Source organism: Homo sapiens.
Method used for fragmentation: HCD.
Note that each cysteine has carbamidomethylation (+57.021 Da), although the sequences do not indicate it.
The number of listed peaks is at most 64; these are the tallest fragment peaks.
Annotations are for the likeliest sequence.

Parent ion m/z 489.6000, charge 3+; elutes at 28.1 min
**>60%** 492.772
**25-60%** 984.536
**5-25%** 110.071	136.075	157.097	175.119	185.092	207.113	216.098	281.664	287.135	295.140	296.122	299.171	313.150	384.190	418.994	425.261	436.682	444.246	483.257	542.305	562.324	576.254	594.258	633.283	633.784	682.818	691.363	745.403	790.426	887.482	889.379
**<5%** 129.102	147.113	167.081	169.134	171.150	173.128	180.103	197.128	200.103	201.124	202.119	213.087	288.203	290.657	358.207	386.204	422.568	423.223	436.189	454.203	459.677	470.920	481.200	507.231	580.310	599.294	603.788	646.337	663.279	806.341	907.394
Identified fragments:
175.119 → y1 +R
288.203 → y2 +L
425.261 → y3 +H
562.324 → y4 +H
281.664 → y4(2+)
691.363 → y5 +E
790.426 → y6 +V
887.482 → y7 +P
444.246 → y7(2+)
984.536 → y8 +P
492.772 → y8(2+)
542.305 → y9(2+) +V
185.092 → b2 +PS
313.150 → b3 +Q
384.190 → b4 +A
483.257 → b5 +V
580.310 → b6 +P
167.081 → b2-H2O
295.140 → b3-H2O
296.122 → b3-NH3
157.097 → a2
169.134 → internal VP-CO
197.128 → internal VP
200.103 → internal QA
216.098 → internal SQ
287.135 → internal SQA
299.171 → internal QAV
386.204 → internal SQAV
423.223 → internal PPVE
110.071 → immonium H
Putative peptide: PSQAVPPVEHHLR
Match confidence: confident
Alternatives: nothing close
Mods: none | Theoretical neutral mass: 1465.7790 Da | Error: -0.6 ppm | Taxon: Homo sapiens | Neutral mass: 1465.778 Da